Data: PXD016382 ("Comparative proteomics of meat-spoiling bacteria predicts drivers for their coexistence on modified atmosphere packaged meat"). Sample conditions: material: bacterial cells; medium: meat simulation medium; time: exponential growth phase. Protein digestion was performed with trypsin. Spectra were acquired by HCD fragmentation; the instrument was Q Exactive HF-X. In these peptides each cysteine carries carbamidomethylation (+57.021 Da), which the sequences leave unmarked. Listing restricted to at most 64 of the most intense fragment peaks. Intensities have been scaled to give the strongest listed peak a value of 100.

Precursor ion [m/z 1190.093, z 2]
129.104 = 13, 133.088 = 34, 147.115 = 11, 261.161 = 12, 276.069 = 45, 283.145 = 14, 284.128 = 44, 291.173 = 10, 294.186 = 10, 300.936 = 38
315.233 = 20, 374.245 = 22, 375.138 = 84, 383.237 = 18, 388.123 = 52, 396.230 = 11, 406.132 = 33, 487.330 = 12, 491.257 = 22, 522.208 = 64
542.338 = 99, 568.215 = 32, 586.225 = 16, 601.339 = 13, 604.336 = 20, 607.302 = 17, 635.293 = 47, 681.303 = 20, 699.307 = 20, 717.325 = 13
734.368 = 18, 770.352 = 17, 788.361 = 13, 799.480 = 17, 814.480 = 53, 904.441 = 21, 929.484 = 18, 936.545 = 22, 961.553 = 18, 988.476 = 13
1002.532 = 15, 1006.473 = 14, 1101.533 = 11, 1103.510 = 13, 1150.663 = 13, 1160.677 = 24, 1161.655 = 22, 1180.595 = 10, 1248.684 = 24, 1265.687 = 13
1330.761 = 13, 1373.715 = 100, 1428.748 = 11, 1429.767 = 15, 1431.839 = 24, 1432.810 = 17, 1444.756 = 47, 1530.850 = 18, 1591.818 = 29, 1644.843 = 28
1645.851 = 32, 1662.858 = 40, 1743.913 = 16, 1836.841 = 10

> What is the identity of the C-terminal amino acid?
K, that is, lysine.

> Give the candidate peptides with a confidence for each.
1. EEM(+15.99)PTIAFAPDAEFPIINTEK: secure, 99%

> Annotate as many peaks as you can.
{"147.115": "y_1", "491.257": "y_4", "604.336": "y_5", "814.480": "y_7", "961.553": "y_8", "1373.715": "y_12", "1444.756": "y_13", "1591.818": "y_14", "1662.858": "y_15", "406.132": "b_3", "717.325": "b_6", "788.361": "b_7", "1006.473": "b_9", "1103.510": "b_10", "129.104": "y_1-H2O", "1644.843": "y_15-H2O", "1645.851": "y_15-NH3", "388.123": "b_3-H2O", "586.225": "b_5-H2O", "699.307": "b_6-H2O", "770.352": "b_7-H2O", "988.476": "b_9-H2O", "284.128": "int. APD", "383.237": "int. PTIA", "601.339": "int. PTIAFA"}

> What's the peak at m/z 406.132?
The identity of the m/z 406.132 peak is b_3: the first 3 residues (EEM), charge 1+.